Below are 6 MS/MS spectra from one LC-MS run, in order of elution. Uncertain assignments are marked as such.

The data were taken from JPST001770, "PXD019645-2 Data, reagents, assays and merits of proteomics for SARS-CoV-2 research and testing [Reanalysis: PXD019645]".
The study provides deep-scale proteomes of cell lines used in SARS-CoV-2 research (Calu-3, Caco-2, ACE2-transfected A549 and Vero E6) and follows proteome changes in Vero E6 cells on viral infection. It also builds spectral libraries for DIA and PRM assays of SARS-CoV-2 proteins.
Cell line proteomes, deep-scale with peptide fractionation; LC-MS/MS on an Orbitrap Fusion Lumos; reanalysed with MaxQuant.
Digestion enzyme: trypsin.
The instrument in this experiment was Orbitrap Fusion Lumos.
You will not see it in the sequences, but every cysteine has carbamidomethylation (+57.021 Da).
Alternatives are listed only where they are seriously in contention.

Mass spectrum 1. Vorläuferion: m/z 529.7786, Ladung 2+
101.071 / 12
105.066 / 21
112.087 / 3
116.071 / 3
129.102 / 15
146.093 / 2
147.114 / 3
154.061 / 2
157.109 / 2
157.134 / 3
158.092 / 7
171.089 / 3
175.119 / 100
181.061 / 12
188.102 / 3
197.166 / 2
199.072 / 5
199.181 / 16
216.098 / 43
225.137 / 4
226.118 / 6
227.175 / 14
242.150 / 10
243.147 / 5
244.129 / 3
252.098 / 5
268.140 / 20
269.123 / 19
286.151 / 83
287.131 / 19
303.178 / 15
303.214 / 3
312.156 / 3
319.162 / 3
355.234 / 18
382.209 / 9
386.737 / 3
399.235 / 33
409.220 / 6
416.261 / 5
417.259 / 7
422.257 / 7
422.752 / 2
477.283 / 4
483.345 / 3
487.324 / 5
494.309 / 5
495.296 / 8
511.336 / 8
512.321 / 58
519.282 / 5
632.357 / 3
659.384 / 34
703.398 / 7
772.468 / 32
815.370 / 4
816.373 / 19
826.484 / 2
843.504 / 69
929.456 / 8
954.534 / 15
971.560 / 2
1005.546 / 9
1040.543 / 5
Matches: not identified

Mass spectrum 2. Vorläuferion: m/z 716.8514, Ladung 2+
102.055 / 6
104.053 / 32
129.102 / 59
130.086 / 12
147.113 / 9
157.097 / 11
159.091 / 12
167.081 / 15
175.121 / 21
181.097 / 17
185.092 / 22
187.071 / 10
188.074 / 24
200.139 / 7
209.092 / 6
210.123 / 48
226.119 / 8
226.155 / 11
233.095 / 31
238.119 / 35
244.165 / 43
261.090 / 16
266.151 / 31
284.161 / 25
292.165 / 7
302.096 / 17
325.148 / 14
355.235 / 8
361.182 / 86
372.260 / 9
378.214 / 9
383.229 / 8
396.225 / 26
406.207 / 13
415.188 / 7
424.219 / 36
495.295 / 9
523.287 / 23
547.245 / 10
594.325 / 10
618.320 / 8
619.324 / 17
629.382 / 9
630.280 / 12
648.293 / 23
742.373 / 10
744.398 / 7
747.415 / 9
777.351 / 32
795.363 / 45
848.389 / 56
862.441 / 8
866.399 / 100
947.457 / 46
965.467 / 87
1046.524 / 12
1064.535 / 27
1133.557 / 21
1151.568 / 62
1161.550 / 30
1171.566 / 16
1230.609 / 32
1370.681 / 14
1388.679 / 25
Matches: no peptide assigned

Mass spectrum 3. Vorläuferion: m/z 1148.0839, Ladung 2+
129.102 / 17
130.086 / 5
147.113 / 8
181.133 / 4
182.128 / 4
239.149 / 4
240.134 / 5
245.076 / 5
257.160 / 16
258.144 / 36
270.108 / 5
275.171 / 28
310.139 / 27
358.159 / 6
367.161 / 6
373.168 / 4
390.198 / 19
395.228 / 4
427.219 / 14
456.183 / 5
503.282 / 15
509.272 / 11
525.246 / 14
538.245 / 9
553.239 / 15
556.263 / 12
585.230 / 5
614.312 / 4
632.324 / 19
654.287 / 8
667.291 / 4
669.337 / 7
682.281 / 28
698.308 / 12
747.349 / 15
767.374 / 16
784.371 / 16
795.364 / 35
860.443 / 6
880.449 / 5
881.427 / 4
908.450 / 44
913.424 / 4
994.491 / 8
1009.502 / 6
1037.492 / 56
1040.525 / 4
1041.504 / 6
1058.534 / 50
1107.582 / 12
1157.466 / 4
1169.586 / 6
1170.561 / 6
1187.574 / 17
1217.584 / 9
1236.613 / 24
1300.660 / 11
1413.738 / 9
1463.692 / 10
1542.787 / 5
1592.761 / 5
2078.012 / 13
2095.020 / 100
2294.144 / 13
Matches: no peptide assigned

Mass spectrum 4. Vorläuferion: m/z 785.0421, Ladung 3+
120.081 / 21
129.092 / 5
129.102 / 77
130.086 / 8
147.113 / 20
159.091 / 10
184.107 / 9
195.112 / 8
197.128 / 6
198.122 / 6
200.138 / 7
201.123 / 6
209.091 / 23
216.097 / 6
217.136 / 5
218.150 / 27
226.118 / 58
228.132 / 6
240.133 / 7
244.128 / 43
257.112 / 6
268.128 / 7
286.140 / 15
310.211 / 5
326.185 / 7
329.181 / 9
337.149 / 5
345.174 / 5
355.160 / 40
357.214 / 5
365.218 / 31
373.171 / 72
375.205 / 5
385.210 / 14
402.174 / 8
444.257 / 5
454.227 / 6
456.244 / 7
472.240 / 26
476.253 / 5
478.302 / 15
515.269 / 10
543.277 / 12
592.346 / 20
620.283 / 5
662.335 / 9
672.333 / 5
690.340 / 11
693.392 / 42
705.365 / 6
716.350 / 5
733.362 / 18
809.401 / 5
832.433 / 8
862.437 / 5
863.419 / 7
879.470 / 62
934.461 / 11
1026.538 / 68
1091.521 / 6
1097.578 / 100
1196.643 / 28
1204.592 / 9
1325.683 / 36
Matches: unassigned
Part of the spectrum fits: DKEVAFWTNLFAK, 2+, precursor 784.91. Ions: y1+ at 147.113; y2+ at 218.150; b2+ at 244.128; y3+ at 365.218; b3+ at 373.171; b4+ at 472.240; y4+ at 478.302; b5+ at 543.277; y5+ at 592.346; y6+ at 693.392; y7+ at 879.470; y8+ at 1026.538; b9+ at 1091.521; y9+ at 1097.578; y10+ at 1196.643; b10+ at 1204.592; y11+ at 1325.683

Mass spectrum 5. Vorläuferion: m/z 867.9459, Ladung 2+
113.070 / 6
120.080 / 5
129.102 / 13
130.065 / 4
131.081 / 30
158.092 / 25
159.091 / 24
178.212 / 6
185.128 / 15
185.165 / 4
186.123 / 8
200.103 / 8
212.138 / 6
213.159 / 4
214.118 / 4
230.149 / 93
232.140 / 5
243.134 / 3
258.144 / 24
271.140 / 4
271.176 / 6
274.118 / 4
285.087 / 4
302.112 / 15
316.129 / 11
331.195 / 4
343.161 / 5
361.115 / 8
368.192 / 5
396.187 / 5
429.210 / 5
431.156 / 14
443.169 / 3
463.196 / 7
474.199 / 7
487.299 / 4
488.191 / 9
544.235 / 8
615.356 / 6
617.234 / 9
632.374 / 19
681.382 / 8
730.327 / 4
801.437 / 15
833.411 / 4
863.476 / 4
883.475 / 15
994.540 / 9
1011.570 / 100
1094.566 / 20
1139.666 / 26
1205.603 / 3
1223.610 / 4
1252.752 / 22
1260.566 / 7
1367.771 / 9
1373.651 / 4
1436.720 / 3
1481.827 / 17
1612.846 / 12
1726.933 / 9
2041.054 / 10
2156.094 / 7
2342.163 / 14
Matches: unknown

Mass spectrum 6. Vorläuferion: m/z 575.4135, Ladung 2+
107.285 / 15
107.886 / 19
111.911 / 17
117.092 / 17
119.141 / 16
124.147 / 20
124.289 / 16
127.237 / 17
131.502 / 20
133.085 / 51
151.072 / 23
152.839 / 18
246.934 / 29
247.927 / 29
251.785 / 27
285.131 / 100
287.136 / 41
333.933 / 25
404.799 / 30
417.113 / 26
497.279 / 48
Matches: none found